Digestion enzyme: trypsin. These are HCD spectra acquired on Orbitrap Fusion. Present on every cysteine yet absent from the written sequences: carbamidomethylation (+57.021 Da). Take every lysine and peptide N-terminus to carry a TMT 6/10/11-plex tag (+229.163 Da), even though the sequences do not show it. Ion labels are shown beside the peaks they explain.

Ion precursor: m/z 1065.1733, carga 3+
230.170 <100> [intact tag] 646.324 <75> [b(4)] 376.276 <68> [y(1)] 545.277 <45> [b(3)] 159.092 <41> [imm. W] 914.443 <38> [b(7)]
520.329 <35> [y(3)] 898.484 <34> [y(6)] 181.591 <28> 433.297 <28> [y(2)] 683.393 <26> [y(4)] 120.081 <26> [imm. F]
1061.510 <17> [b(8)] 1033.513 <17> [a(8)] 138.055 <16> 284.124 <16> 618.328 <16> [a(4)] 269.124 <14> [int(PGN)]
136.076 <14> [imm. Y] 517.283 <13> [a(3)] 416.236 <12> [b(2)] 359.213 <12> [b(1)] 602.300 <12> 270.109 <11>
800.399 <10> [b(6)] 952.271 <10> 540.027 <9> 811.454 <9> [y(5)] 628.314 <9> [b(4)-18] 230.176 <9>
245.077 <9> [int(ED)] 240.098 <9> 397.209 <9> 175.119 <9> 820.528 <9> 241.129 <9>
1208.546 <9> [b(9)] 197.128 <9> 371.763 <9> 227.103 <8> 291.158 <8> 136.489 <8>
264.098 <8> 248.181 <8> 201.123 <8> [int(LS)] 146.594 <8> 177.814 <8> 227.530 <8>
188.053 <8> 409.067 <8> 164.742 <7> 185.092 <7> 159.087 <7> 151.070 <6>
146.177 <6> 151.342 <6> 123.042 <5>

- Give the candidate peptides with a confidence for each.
    EGETPGNFM(ox)EDEQWLSSISQYSGK (99%)

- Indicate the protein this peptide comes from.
  SPARC/osteonectin, cwcv and kazal like domains proteoglycan 2 (Spock2, A0ABK0M3A9), residues 31 to 54.

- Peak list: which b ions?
  b1, b2, b3, b4, b6, b7, b8 and b9.

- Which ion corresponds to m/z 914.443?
  Assignment for m/z 914.443: b(7), i.e. the first 7 residues (EGETPGN), charge 1+.